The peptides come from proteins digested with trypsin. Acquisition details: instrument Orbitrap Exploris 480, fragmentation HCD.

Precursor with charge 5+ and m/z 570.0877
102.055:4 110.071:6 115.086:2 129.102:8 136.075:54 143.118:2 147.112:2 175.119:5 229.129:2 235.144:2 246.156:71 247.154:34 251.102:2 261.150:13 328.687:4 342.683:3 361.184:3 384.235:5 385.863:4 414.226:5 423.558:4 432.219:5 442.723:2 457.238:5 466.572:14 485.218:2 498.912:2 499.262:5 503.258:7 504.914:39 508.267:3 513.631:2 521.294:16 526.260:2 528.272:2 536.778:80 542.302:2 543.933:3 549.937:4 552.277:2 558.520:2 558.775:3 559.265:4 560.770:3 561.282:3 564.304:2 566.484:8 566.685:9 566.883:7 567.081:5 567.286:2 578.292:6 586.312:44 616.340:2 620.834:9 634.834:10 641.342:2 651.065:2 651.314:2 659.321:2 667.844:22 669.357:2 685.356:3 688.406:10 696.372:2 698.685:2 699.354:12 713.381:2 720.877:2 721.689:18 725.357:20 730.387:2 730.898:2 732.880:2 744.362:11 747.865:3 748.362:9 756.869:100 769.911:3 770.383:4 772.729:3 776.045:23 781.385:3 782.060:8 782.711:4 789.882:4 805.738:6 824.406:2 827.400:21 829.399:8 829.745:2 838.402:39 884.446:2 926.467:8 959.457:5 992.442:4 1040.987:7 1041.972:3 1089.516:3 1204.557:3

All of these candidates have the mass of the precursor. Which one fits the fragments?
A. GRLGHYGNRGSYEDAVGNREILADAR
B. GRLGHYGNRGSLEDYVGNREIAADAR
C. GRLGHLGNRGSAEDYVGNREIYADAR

(B)

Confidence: firm
Assignments:
- 175.119: y1
- 246.156: y2
- 361.184: y3
- 432.219: y4
- 503.258: y5
- 616.340: y6
- 508.267: y9(2+)
- 536.778: y10(2+)
- 586.312: y11(2+)
- 667.844: y12(2+)
- 725.357: y13(2+)
- 789.882: y14(2+)
- 721.689: y20(3+)
- 776.045: y21(3+)
- 384.235: b4
- 521.294: b5
- 261.150: b5(2+)
- 342.683: b6(2+)
- 578.292: b11(2+)
- 385.863: b11(3+)
- 634.834: b12(2+)
- 423.558: b12(3+)
- 699.354: b13(2+)
- 466.572: b13(3+)
- 756.869: b14(2+)
- 504.914: b14(3+)
- 838.402: b15(2+)
- 559.265: b15(3+)
- 744.362: b20(3+)
- 782.060: b21(3+)
- 805.738: b22(3+)
- 229.129: y2-17
- 499.262: y9-18(2+)
- 526.260: b10-17(2+)
- 747.865: b14-18(2+)
- 748.362: b14-17(2+)
- 566.484: prec-18(5+)
- 566.685: prec-17(5+)
- 102.055: imm(E)
- 110.071: imm(H)
- 136.075: imm(Y)
- 566.883: prec-17(5+) isotope
- 567.081: prec-17(5+) 2nd isotope
- 567.286: prec-17(5+) 3rd isotope